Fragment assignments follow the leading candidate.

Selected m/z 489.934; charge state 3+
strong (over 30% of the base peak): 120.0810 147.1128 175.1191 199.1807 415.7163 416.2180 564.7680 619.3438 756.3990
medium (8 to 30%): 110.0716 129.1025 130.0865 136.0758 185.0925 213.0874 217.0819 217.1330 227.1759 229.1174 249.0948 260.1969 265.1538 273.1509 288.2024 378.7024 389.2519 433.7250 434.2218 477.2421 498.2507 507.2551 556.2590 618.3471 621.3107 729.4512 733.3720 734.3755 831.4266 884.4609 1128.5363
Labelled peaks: 175.1191 y1 | 288.2024 y2 | 389.2519 y3 | 619.3438 y5 | 756.3990 y6 | 378.7024 y6^2+ | 884.4609 y7 | 507.2551 y8^2+ | 1128.5363 y9 | 564.7680 y9^2+ | 621.3107 y10^2+ | 227.1759 b2 | 433.7250 y7-18^2+ | 434.2218 y7-17^2+ | 498.2507 y8-18^2+ | 556.2590 y9-17^2+ | 416.2180 b7-18^2+ | 199.1807 a2 | 229.1174 int LN(deam) | 110.0716 immonium H
Proposed sequence: IILN(deam)EQHETTIR - 0.99
Mods: deamidation on N4 | Organism: Caenorhabditis elegans

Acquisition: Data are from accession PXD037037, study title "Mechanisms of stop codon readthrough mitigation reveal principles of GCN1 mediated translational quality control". The study covers Caenorhabditis elegans and Homo sapiens. The peptides come from proteins digested with trypsin. Peptides were fragmented with HCD and the spectra were recorded on Q Exactive HF.